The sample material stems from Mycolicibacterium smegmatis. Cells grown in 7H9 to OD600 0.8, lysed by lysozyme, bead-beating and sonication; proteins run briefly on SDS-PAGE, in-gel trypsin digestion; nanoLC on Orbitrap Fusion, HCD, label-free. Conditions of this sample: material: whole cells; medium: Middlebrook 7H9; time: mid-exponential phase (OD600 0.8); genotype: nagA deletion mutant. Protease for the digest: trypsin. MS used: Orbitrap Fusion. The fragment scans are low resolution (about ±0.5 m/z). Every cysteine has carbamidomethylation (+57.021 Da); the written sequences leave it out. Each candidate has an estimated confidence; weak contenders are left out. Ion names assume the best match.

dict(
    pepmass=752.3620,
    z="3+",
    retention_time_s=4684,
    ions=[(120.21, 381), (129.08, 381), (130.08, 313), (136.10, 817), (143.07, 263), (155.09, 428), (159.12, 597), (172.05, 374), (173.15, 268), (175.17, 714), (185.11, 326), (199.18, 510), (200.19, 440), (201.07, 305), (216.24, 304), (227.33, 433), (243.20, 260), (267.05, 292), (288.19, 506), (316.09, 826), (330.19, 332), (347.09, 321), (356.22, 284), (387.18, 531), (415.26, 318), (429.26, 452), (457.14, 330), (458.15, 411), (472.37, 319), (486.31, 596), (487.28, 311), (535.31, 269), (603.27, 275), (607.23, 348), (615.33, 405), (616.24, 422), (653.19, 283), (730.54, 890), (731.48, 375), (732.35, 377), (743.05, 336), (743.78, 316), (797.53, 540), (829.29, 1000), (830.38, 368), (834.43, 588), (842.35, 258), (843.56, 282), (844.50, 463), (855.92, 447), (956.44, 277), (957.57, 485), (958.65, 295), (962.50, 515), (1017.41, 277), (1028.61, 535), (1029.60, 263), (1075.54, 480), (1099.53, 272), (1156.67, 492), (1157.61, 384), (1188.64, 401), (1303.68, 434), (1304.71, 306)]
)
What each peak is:
- immonium Y, 136.10
- y1, 175.17
- a2, 199.18
- b2, 227.33
- b3, 356.22
- y5, 603.27
- y6, 732.35
- y7, 829.29
- y7 isotope, 830.38
- y9, 1017.41
- b10, 1075.54
Leading candidate: LLEAGEVYEAYSTPEEVEAR (90%)
Mods: none | Formula: C99H151N23O37 | Calculated mass: 2254.0641 Da | Explained intensity: 21% | Cleavages seen: 8 of 19 | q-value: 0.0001 | Precursor neutral mass: 2254.064 Da | Residues the ladder does not order: A4-A10, S12-T13, E16-A19